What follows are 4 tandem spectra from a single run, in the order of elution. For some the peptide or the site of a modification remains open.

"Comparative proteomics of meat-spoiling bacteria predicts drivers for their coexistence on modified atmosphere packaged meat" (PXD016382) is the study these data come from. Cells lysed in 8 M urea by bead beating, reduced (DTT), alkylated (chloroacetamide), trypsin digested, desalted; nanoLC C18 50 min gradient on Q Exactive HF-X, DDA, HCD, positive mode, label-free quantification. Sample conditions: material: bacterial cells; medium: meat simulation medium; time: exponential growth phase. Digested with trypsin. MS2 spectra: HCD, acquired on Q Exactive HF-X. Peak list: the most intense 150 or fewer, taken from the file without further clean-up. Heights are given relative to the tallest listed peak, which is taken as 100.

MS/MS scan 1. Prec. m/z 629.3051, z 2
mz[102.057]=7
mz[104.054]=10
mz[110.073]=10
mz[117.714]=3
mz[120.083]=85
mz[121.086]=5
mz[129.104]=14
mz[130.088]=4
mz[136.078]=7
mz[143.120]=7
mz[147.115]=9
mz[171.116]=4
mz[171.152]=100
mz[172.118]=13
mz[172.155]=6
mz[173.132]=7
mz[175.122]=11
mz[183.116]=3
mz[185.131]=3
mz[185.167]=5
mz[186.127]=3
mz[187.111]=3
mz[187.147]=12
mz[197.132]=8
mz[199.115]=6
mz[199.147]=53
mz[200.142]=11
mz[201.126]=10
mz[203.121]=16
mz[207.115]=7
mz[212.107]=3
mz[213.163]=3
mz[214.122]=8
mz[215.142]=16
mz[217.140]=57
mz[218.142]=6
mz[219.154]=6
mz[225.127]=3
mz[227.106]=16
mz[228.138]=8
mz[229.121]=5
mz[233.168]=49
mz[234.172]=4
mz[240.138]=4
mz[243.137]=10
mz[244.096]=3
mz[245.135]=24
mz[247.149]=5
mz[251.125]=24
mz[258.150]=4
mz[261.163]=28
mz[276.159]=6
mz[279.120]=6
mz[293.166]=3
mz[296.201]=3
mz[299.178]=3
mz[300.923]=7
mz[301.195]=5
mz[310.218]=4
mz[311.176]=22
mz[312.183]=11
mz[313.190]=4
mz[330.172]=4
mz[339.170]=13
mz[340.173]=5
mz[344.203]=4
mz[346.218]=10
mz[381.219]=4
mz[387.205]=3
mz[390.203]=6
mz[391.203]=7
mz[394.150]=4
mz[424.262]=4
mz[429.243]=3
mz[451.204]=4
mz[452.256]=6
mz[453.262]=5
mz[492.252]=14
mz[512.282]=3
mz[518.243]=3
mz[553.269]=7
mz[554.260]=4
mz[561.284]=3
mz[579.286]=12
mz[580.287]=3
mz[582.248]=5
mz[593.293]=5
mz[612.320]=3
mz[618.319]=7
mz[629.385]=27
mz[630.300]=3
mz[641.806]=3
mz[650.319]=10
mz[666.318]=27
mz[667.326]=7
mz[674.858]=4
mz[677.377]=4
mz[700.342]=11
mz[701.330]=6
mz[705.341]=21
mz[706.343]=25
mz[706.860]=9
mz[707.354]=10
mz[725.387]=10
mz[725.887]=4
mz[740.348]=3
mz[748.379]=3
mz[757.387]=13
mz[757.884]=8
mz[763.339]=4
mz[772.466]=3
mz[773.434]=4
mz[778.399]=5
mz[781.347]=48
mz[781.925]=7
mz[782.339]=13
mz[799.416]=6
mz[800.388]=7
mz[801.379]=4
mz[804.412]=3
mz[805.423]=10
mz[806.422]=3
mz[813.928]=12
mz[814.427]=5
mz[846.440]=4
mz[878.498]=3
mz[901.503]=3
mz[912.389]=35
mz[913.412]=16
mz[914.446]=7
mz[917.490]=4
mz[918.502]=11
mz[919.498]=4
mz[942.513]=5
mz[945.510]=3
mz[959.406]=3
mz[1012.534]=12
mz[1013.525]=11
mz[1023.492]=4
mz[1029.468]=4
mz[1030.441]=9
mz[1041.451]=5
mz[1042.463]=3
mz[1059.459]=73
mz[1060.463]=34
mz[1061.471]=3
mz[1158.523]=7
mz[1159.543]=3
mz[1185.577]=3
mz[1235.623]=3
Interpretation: VVFMDSSTD[-18.0106]FK (confidence 80%); else VVFMDSST[-18.0106]DFK (confidence 5%); else another sequence or form (confidence 15%)
These differ only in where the modification sits.
Assigned peaks, assuming the first: 104.054 [Imm-M], 120.083 [Imm-F], 121.086 [Imm-F M+1], 129.104 [y1-H2O], 130.088 [y1-NH3], 147.115 [y1], 171.152 [a2], 172.155 [a2 M+1], 199.147 [b2], 346.218 [b3], 391.203 [y3], 394.150 [int(FMD)], 492.252 [y4], 579.286 [y5], 580.287 [y5 M+1], 666.318 [y6], 667.326 [y6 M+1], 763.339 [y7-H2O], 781.347 [y7], 912.389 [y8], 1041.451 [y9-H2O], 1042.463 [y9-H2O M+1], 1059.459 [y9], 1060.463 [y9 M+1], 1061.471 [y9 M+2], 1158.523 [y10]

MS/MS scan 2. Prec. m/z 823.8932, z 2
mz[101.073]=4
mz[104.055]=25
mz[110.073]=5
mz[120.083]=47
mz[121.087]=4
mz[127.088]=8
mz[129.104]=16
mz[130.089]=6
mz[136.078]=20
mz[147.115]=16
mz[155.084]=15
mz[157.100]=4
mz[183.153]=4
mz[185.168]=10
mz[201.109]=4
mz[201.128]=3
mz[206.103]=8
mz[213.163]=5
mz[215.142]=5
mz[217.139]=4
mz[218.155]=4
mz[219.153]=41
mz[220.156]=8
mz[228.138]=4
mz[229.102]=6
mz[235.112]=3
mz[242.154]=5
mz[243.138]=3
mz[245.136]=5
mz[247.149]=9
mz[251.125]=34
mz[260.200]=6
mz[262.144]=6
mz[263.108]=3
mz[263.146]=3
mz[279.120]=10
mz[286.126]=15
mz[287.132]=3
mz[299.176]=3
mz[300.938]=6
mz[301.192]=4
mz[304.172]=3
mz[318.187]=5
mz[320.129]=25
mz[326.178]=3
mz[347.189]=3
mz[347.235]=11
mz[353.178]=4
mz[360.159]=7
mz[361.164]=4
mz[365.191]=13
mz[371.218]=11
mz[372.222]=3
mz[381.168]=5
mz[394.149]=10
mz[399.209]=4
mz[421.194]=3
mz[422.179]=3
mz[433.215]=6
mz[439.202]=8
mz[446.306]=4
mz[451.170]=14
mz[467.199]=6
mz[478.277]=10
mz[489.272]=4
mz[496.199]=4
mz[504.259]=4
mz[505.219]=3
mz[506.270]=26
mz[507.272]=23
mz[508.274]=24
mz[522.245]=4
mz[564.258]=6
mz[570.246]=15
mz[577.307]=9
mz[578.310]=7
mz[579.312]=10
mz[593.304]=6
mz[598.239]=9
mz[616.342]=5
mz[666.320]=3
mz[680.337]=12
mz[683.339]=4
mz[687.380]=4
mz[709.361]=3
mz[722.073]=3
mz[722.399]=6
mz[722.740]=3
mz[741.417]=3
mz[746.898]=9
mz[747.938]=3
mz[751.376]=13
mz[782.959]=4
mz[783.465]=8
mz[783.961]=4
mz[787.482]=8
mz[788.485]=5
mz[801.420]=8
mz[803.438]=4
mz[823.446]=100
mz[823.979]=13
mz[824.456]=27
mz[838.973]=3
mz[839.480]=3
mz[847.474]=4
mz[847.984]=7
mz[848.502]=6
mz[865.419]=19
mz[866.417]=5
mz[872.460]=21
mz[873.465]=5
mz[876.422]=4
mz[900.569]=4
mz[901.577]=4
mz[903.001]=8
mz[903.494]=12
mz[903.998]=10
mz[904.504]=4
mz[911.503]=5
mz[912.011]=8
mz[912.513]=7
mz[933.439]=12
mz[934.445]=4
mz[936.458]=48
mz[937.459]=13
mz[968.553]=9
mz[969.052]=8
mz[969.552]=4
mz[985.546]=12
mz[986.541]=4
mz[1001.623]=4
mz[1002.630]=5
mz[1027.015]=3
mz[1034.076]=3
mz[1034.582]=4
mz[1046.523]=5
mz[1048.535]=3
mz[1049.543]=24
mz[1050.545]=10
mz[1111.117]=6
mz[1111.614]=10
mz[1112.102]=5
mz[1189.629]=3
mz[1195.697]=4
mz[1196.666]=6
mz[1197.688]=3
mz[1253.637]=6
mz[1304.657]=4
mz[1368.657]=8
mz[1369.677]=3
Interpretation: MFDGFIANASDIM[+15.9949]AK (confidence 99%)
Assigned peaks: 104.055 [Imm-M], 120.083 [Imm-F], 121.087 [Imm-F M+1], 129.104 [y1-H2O], 130.089 [y1-NH3], 147.115 [y1], 201.128 [y2-NH3], 218.155 [y2], 251.125 [a2], 279.120 [b2], 299.176 [int(IAN)], 301.192 [y3-CH4SO], 318.187 [int(GFI)], 320.129 [int(FDG)], 365.191 [y3], 394.149 [b3], 433.215 [y8++], 451.170 [b4], 467.199 [int(FDGF)], 478.277 [y4], 570.246 [a5], 593.304 [y5], 598.239 [b5], 616.342 [y6-CH4SO], 680.337 [y6], 687.380 [y7-CH4SO], 751.376 [y7], 801.420 [y8-CH4SO], 865.419 [y8], 866.417 [y8 M+1], 872.460 [y9-CH4SO], 873.465 [y9-CH4SO M+1], 936.458 [y9], 937.459 [y9 M+1], 985.546 [y10-CH4SO], 986.541 [y10-CH4SO M+1], 1049.543 [y10], 1050.545 [y10 M+1], 1253.637 [y12], 1368.657 [y13]

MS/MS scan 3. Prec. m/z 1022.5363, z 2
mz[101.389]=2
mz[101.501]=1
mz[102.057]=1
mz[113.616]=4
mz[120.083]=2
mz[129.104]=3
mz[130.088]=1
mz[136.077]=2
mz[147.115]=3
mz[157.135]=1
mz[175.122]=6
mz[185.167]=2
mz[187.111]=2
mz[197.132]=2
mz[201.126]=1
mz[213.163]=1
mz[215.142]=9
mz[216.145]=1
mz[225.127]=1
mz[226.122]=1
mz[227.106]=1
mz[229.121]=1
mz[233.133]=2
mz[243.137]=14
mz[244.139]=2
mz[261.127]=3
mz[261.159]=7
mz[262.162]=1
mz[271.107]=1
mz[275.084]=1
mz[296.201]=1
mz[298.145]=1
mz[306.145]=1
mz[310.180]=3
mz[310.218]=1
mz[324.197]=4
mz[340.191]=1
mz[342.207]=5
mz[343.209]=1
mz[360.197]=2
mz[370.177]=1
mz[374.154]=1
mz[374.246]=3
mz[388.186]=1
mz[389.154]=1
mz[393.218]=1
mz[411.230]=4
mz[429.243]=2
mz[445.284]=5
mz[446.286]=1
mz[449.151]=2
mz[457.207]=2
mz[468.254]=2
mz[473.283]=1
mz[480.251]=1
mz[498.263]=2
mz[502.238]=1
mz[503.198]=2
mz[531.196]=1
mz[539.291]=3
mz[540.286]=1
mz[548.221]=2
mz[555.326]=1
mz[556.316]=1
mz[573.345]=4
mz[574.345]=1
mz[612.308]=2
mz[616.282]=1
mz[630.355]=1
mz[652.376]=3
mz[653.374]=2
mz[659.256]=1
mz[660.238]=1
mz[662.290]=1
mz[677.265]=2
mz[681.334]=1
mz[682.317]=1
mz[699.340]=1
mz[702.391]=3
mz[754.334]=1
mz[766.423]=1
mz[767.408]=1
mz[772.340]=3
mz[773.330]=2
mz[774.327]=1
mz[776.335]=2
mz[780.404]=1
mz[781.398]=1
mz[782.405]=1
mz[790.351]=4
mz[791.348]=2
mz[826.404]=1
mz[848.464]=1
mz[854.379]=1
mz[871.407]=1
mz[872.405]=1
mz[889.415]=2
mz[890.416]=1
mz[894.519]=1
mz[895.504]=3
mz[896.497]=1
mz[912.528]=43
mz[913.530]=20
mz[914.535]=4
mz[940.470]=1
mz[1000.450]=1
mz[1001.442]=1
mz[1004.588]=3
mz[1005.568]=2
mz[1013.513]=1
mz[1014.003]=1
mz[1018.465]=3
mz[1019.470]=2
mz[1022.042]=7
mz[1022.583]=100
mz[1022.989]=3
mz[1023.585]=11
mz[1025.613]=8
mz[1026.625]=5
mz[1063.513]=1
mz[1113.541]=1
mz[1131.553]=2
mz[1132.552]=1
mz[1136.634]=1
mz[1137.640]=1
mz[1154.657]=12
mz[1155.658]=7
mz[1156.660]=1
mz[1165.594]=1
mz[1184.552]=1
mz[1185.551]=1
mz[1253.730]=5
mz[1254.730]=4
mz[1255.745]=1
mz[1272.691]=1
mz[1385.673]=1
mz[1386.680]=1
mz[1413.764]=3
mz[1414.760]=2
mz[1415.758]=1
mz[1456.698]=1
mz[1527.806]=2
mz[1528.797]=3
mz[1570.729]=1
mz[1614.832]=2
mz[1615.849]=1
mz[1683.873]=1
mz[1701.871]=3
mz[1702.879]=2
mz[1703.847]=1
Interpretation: EIVSSNC[+57.0215]VEIPLEQAINK via the M+1 peak (confidence 99%)
Assigned peaks: 102.057 [a1], 129.104 [y1-H2O], 130.088 [y1-NH3], 147.115 [y1], 185.167 [int(IV-CO)], 187.111 [int(VS)], 201.126 [int(VE-CO)], 213.163 [int(IV)], 215.142 [a2], 216.145 [a2 M+1], 225.127 [b2-H2O], 229.121 [int(VE)], 243.137 [b2], 244.139 [b2 M+1], 261.159 [y2], 262.162 [y2 M+1], 275.084 [int(NC[+57.0215])], 324.197 [b3-H2O], 340.191 [int(EIP)], 342.207 [b3], 343.209 [b3 M+1], 374.154 [int(NC[+57.0215]V)], 374.246 [y3], 388.186 [int(VSSN)], 389.154 [int(C[+57.0215]VE)], 411.230 [b4-H2O], 429.243 [b4], 445.284 [y4], 446.286 [y4 M+1], 449.151 [int(SSNC[+57.0215])], 468.254 [int(PLEQ)], 498.263 [b5-H2O], 502.238 [int(C[+57.0215]VEI)], 503.198 [int(NC[+57.0215]VE)], 539.291 [int(PLEQA)], 556.316 [y5-NH3], 573.345 [y5], 574.345 [y5 M+1], 612.308 [b6-H2O], 652.376 [int(PLEQAI)], 653.374 [int(PLEQAI) M+1], 702.391 [y6], 772.340 [b7-H2O], 773.330 [b7-NH3], 774.327 [b7-NH3 M+1], 790.351 [b7], 791.348 [b7 M+1], 871.407 [b8-H2O], 872.405 [b8-H2O M+1], 889.415 [b8], 890.416 [b8 M+1], 894.519 [y8-H2O], 895.504 [y8-NH3], 912.528 [y8], 913.530 [y8 M+1], 914.535 [y8 M+2], 1000.450 [b9-H2O], 1001.442 [b9-NH3], 1018.465 [b9], 1019.470 [b9 M+1], 1022.042 [p++], 1025.613 [y9], 1026.625 [y9 M+1], 1113.541 [b10-H2O], 1131.553 [b10], 1132.552 [b10 M+1], 1154.657 [y10], 1155.658 [y10 M+1], 1156.660 [y10 M+2], 1253.730 [y11], 1254.730 [y11 M+1], 1413.764 [y12], 1414.760 [y12 M+1], 1415.758 [y12 M+2], 1527.806 [y13], 1528.797 [y13 M+1], 1614.832 [y14], 1615.849 [y14 M+1], 1683.873 [y15-H2O], 1701.871 [y15], 1702.879 [y15 M+1]

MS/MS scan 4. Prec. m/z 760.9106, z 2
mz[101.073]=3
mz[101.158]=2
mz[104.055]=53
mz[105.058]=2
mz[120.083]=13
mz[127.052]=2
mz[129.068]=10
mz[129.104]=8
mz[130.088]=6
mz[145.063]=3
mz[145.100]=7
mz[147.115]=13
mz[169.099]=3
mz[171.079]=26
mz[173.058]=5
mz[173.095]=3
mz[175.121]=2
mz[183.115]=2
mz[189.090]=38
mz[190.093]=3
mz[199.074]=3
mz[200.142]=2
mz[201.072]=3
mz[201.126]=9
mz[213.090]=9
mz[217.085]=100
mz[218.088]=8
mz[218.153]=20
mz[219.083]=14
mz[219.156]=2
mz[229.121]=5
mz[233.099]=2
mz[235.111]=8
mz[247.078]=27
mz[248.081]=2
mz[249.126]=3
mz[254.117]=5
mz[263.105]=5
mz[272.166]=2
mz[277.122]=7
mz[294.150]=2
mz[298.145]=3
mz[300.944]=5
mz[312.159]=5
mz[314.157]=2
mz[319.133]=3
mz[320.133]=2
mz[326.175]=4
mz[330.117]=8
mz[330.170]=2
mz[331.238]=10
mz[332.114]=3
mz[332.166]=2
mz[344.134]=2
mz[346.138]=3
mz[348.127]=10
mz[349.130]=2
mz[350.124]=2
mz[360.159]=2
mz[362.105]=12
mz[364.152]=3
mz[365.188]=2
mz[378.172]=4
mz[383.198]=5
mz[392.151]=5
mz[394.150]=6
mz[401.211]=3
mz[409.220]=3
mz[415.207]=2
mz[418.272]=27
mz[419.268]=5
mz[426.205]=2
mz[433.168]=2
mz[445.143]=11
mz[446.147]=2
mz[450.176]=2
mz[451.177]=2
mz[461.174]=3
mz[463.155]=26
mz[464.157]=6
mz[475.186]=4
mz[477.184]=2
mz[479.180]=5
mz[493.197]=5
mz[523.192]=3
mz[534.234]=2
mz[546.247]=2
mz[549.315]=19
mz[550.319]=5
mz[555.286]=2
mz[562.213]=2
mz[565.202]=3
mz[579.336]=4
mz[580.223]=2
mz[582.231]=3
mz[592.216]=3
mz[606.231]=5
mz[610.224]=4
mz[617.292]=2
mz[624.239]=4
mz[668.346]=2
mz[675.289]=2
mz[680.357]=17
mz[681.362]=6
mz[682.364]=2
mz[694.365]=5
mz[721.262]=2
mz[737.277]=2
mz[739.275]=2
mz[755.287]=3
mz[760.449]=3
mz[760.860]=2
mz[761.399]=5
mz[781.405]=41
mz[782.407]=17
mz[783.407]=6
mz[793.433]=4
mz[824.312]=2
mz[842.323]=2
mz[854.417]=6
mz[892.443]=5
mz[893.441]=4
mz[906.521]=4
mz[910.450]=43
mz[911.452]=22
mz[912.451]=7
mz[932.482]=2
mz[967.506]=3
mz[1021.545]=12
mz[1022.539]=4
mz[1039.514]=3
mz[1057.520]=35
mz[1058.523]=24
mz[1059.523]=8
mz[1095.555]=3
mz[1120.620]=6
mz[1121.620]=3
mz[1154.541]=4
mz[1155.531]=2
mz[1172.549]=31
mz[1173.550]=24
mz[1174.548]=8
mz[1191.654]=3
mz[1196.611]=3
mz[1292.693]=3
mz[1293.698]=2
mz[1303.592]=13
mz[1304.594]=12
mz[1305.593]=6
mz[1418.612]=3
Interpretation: EVTAVDLVN[+0.9840]AVYAR (confidence 90%)
Assigned peaks: 175.121 [y1], 201.126 [a2], 229.121 [b2], 312.159 [b3-H2O], 330.170 [b3], 383.198 [b4-H2O], 401.211 [b4], 409.220 [y3], 579.336 [y5], 694.365 [y6], 793.433 [y7], 906.521 [y8], 1021.545 [y9], 1022.539 [y9 M+1], 1095.555 [b11-NH3], 1120.620 [y10], 1121.620 [y10 M+1], 1191.654 [y11], 1292.693 [y12], 1293.698 [y12 M+1]